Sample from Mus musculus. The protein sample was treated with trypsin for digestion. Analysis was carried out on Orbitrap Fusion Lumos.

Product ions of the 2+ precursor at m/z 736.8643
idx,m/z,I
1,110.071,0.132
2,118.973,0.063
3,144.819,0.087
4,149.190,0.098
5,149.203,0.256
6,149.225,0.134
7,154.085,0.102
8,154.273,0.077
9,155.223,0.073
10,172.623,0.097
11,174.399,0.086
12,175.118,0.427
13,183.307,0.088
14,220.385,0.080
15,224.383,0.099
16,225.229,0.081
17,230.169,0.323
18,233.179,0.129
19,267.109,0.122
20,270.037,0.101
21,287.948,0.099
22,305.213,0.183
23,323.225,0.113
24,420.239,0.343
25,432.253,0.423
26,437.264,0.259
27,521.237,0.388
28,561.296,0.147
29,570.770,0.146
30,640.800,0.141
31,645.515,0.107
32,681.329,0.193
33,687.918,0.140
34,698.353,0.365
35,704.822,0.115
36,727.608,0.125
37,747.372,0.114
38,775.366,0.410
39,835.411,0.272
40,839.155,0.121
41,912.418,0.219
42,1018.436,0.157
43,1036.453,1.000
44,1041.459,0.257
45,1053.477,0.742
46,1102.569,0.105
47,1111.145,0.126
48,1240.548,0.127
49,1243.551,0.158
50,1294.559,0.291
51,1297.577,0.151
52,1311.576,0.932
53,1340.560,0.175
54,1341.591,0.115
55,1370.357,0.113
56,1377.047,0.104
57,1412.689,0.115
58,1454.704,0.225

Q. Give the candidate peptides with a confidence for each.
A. [+304.2071]-DW[+31.9898]HHEVSAR
Confidence: 0.90

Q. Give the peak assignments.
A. 110.071 -> immonium H, 175.118 -> y1, 267.109 -> HE internal, 305.213 -> whole tag, 420.239 -> b1, 432.253 -> y4, 521.237 -> b5++, 561.296 -> y5, 570.770 -> b6++, 640.800 -> b8-H2O++, 681.329 -> y6-NH3, 698.353 -> y6, 747.372 -> a3, 775.366 -> b3, 835.411 -> y7, 912.418 -> b4, 1036.453 -> y8-NH3, 1041.459 -> b5, 1053.477 -> y8

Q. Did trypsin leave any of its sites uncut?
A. No.

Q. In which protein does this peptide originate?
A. Isoform 2 of PDZ and LIM domain protein 5 (Pdlim5, Q8CI51-2), residues 324 to 332; number of other genes with the same peptide: 2.

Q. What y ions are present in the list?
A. y1, y4, y5, y6, y7 and y8.